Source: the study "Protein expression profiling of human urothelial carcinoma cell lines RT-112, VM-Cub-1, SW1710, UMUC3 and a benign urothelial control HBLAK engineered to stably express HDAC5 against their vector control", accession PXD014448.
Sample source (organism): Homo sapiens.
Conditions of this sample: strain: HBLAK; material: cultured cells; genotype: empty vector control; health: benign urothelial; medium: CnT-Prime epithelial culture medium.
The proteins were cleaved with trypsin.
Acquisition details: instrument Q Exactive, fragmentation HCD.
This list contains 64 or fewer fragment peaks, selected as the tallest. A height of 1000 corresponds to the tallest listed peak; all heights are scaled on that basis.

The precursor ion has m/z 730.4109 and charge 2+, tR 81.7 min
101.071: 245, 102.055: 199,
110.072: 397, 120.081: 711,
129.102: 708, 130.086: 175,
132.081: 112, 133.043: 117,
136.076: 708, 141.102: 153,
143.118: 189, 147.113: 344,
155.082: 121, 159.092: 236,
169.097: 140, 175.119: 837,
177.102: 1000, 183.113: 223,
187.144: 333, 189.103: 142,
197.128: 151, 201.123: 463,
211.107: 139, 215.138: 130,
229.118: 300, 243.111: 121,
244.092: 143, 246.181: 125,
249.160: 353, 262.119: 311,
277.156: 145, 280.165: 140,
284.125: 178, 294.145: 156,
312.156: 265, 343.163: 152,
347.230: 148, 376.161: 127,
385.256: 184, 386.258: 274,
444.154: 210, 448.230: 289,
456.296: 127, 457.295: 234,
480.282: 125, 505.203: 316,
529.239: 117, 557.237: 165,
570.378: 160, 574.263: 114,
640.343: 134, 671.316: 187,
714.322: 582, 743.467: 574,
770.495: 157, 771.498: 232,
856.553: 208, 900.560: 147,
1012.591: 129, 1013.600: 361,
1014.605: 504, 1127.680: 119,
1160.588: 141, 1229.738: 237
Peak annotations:
- y1+, 147.113
- y2+, 246.181
- y3+, 347.230
- y7+, 743.467
- y8+, 856.553
- b2+, 262.119
- b3+, 376.161
- b4+, 505.203
- y1-H2O+, 129.102
- y1-NH3+, 130.086
- a1+, 177.102
- int NEV, 343.163
- Imm-E, 102.055
- Imm-F, 120.081
Possible sequences:
  (+57.02)-FGNEVIPVTVTVK: moderate